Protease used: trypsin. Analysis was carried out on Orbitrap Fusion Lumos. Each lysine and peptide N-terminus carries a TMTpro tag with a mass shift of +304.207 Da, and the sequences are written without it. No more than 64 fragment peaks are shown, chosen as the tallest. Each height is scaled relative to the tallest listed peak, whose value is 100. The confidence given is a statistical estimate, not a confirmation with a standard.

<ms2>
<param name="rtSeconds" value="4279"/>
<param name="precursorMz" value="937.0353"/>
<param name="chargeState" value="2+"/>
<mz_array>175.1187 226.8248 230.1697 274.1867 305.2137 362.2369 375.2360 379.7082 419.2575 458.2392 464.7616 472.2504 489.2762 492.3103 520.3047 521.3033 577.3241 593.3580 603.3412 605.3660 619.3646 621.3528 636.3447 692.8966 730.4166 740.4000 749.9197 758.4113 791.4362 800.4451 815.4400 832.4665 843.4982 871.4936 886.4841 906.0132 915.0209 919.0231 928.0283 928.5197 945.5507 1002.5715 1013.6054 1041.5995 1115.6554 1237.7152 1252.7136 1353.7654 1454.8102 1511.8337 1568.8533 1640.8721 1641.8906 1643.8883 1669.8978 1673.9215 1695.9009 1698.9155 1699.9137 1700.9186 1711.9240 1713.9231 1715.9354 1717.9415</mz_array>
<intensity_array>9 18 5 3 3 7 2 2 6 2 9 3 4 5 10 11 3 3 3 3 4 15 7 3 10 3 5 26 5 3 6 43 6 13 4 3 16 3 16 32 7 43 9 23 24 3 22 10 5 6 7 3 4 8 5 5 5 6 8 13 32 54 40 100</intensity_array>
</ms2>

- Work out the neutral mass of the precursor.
  Mass (neutral) 1872.056 Da, computed as (m/z − 1.00728) × 2.

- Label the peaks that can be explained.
  175.1187  y1
274.1867  y2
305.2137  tag ion
362.2369  b1
375.2360  y3
419.2575  b2
458.2392  internal PVFN
464.7616  b7++
472.2504  y4-NH3
489.2762  y4
492.3103  a3
520.3047  b3
521.3033  b8++
593.3580  a4
603.3412  b4-H2O
619.3646  b10++
621.3528  b4
636.3447  y5
692.8966  b11++
730.4166  a5
740.4000  b5-H2O
749.9197  b12++
758.4113  b5
791.4362  b13-H2O++
800.4451  b13++
815.4400  y7-NH3
832.4665  y7
843.4982  a6
871.4936  b6
928.0283  precursor-H2O++
928.5197  b7
945.5507  y8
1002.5715  y9
1013.6054  a8
1041.5995  b8
1115.6554  y10
1237.7152  b10
1252.7136  y11
1353.7654  y12
1454.8102  y13
1511.8337  y14

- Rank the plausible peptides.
  GGTTHLGLPVFNTVR
Reliability: 99%
Other contenders: none close

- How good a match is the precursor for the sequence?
  The deviation from the calculated m/z of 937.0344 is +1.0 ppm.